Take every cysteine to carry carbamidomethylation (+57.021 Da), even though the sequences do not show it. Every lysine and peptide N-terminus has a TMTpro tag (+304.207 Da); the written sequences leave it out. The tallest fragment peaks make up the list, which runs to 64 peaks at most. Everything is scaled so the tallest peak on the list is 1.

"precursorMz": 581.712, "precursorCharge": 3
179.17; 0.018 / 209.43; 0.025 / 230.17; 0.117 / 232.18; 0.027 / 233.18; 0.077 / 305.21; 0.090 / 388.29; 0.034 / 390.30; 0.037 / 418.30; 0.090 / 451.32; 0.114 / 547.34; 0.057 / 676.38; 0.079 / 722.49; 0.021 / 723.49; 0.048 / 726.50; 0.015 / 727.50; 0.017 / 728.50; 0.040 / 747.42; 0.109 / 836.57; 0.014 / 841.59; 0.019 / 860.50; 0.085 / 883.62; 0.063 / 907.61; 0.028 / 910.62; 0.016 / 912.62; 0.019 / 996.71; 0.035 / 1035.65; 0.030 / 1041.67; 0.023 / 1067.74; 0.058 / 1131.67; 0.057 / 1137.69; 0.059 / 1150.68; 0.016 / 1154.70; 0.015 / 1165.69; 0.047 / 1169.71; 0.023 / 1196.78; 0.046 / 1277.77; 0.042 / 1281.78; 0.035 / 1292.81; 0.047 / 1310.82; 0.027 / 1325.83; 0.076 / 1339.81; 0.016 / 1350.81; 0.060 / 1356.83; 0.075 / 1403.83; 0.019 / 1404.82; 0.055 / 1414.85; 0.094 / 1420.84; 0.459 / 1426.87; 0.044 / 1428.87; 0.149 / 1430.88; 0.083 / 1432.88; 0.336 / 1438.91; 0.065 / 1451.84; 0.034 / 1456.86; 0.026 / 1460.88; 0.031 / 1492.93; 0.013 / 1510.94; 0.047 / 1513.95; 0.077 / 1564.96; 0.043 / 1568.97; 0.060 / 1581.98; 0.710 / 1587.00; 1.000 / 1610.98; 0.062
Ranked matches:
1) IEEAIKK - 60%
2) LEEALKK - 30%
3) LEEAIKK - 5%
I/L variants: identical fragment masses.
Observed mass: 1742.114 Da
Annotated peaks for the leading candidate: 305.21: whole tag; 390.30: a1; 418.30: b1; 451.32: y1; 547.34: b2; 676.38: b3; 747.42: b4; 860.50: b5; 883.62: y2; 996.71: y3; 1067.74: y4; 1196.78: y5; 1292.81: b6; 1325.83: y6

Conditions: The biological material was derived from Python bivittatus. Sample details: material: heart ventricle tissue; mixed: pooled feeding timepoints (TMT multiplex). Cleavage enzyme: trypsin. The data come from Q Exactive HF-X. Fragments with a clear isotope pattern were recalculated as singly charged ions.